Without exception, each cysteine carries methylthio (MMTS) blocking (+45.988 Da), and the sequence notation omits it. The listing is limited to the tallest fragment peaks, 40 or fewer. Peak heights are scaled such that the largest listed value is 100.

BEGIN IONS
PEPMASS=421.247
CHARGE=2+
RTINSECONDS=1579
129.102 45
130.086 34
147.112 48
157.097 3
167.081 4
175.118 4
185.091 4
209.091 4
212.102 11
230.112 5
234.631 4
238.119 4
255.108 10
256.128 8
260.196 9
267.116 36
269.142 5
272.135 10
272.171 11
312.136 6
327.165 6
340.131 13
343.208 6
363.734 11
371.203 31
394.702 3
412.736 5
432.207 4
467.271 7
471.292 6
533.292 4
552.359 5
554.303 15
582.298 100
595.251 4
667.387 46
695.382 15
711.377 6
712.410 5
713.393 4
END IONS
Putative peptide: DRVPNIK
Assignment confidence: high, 99%
Modified residues: none; Share of listed intensity explained: 73%; Bond coverage: 6 of 6; Observed mass: 840.479 Da; Residues the ladder does not order: none
Fragment ions:
- y1, 147.112
- y2, 260.196
- y4, 471.292
- y6++, 363.734
- b2, 272.135
- b3, 371.203
- b4++, 234.631
- b5, 582.298
- b6, 695.382
- y1-H2O, 129.102
- y1-NH3, 130.086
- b2-NH3, 255.108
- a3, 343.208
- a5, 554.303
- a6, 667.387
- p-NH3++, 412.736
- int(PN), 212.102
- int(RVPN), 467.271

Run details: Sample organism: Marchantia polymorpha. Digested with trypsin. The peptide ions were fragmented by HCD; the mass spectrometer was Orbitrap Exploris 480.